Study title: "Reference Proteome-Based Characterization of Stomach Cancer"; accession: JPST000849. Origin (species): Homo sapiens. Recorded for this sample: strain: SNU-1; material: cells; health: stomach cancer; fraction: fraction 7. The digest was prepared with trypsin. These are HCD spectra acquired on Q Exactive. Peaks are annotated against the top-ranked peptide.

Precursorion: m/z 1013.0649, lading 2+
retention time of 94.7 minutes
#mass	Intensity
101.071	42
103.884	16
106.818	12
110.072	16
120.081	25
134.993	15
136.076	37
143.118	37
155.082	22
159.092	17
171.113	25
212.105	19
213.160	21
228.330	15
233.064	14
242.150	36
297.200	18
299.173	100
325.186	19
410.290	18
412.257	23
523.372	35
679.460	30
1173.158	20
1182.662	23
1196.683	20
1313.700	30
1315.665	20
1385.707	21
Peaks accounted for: 297.200 is y3 | 410.290 is y4 | 523.372 is y5 | 679.460 is y7 | 1182.662 is y12 | 1313.700 is y13 | 171.113 is b2 | 299.173 is b3 | 412.257 is b4 | 143.118 is a2 | 213.160 is int. VL | 242.150 is int. QL | 101.071 is Q immonium
Best match: AVQLTQAMDTSTVGVLLAAK[Label:13C(6)15N(2)] (confidence 90%)
PTMs: a heavy SILAC label on K20
Precursor mass error: +4.2 ppm
Share of listed intensity explained: 59%
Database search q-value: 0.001
Source protein: Protein transport protein Sec31A (SEC31A, O94979)
Position in protein: 730-749
Observed mass: 2024.115 Da
Order not shown by the fragments: A1-V2, T5-A7, D9-V13, G14-V15, A18-K20